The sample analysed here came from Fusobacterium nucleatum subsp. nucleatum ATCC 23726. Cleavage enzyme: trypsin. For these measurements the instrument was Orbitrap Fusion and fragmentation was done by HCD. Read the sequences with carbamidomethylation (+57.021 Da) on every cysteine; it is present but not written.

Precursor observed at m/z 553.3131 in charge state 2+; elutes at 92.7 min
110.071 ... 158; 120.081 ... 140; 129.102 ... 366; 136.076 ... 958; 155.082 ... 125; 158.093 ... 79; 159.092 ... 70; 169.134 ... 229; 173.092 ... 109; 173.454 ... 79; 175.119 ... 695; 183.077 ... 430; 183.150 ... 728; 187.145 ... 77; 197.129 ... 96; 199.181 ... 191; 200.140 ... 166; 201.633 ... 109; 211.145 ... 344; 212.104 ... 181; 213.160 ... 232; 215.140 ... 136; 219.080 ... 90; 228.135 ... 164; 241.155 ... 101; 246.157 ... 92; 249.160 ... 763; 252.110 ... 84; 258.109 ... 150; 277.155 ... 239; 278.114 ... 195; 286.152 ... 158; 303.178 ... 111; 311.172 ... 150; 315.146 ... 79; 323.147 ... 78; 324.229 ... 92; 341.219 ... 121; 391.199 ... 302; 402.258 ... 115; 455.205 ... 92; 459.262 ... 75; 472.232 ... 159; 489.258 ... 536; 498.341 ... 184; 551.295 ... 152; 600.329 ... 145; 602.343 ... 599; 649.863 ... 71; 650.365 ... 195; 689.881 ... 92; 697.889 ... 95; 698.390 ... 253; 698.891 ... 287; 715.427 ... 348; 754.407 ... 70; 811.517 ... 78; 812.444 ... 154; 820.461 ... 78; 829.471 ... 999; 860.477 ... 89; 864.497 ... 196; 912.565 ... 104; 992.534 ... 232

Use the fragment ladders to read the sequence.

The neutral mass is 1104.612 Da for the 2+ precursor at m/z 553.3131.

From the C-terminus, the y series, with water plus one proton (19.018) as its origin:
y1 175.119: +156.101 = R
y2 303.178: +128.059 = Q
y3 489.258: +186.080 = W
y4 602.343: +113.085 = L/I
y5 715.427: +113.084 = L/I
y6 829.471: +114.044 = N
y7 992.534: +163.063 = Y
Last y ion to MH+: 113.08 = L/I

b series, N-terminal residue first, counted from a proton (1.007):
b2 277.155: +276.148 = a gap that may be L/I + Y (this step gives no order)
b3 391.199: +114.044 = N

Peptide: LYNLIWQR | calculated mass: 1104.608 Da. The ladders do not distinguish L from I.

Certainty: 0.99
Fragment assignments: 136.076 immonium Y; 158.093 y1-NH3; 159.092 immonium W; 175.119 y1; 200.140 internal NL-CO; 228.135 internal NL; 249.160 a2; 277.155 b2; 278.114 internal YN; 286.152 y2-NH3; 303.178 y2; 315.146 internal WQ; 341.219 internal NLI; 391.199 b3; 472.232 y3-NH3; 489.258 y3; 602.343 y4; 715.427 y5; 812.444 y6-NH3; 829.471 y6; 992.534 y7